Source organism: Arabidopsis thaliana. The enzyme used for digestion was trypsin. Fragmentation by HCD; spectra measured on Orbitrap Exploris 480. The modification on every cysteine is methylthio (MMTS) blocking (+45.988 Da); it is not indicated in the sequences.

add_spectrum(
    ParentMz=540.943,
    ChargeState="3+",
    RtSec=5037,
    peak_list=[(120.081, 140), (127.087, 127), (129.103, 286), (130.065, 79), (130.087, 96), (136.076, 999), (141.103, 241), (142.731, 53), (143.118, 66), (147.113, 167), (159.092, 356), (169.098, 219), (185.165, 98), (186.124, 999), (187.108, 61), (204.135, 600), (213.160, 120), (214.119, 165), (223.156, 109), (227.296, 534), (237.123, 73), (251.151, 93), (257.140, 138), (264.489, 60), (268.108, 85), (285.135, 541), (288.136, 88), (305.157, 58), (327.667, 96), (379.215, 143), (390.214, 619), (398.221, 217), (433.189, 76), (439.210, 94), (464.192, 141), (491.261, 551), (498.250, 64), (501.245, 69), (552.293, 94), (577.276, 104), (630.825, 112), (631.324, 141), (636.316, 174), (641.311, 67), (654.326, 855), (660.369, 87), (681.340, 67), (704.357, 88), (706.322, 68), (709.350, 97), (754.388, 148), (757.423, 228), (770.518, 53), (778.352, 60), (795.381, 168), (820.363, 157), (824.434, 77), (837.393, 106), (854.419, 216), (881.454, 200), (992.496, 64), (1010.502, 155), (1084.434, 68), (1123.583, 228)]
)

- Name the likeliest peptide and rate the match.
  NVFHLEGGIYTWGK (confidence 0.99)

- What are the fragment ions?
  * 120.08 = imm(F)
* 129.10 = y(1)-H2O
* 130.09 = y(1)-NH3
* 136.08 = imm(Y)
* 147.11 = y(1)
* 159.09 = imm(W)
* 186.12 = a(2)
* 187.11 = y(2)-NH3
* 204.14 = y(2)
* 214.12 = b(2)
* 223.16 = int. HL-CO
* 251.15 = int. HL
* 257.14 = int. FH-CO
* 285.14 = int. FH
* 288.14 = int. TW
* 327.67 = y(5)++
* 390.21 = y(3)
* 398.22 = int. FHL
* 491.26 = y(4)
* 498.25 = b(4)
* 630.83 = y(11)++
* 631.32 = y(11)++ isotope
* 636.32 = y(5)-H2O
* 654.33 = y(5)
* 704.36 = y(12)++
* 709.35 = b(12)++
* 824.43 = y(7)
* 837.39 = b(8)-NH3
* 854.42 = b(8)
* 881.45 = y(8)
* 992.50 = y(9)-H2O
* 1010.50 = y(9)
* 1123.58 = y(10)

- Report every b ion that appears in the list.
  b2, b4, b8 and b12.